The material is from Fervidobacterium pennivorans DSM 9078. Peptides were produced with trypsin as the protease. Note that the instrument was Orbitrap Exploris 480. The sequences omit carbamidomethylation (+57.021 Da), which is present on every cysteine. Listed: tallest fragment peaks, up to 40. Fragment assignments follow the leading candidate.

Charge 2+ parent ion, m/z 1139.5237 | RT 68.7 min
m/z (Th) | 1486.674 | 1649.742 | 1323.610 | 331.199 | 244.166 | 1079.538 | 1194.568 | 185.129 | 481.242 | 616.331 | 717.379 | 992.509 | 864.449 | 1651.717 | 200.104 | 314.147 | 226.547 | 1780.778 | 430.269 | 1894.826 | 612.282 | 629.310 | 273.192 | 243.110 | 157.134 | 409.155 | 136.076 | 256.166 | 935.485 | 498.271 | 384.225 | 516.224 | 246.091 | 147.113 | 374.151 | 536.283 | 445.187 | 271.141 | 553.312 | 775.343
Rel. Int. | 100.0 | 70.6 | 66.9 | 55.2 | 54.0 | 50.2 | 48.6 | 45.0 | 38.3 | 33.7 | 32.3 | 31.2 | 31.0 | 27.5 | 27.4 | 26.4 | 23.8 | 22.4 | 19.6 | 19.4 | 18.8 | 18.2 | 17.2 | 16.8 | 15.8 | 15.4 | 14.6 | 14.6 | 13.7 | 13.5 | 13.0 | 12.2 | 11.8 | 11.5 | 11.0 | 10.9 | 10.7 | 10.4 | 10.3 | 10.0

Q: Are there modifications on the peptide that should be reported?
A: None to report.

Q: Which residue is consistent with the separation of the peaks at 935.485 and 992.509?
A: Observed 57.024, residue mass 57.021, matched to glycine (G).

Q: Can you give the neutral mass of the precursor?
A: 2277.033 Da = 2 × (m/z − 1.00728).

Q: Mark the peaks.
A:
147.113 → y1
244.166 → y2
331.199 → y3
430.269 → y4
616.331 → y6
717.379 → y7
864.449 → y8
935.485 → y9
992.509 → y10
1079.538 → y11
1194.568 → y12
1323.610 → y13
1486.674 → y14
1649.742 → y15
1780.778 → y16
1894.826 → y17
185.129 → b2
256.166 → b3
384.225 → b4
498.271 → b5
629.310 → b6
481.242 → b5-NH3
612.282 → b6-NH3
775.343 → b7-NH3
157.134 → a2
200.104 → AQ internal
243.110 → QN internal
246.091 → NM internal
271.141 → AAQ internal
314.147 → AQN internal
374.151 → QNM internal
409.155 → NMY internal
445.187 → AQNM internal
136.076 → imm Y

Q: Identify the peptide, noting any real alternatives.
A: LAAQNMYYEDSGAFTGEVSPK [99%]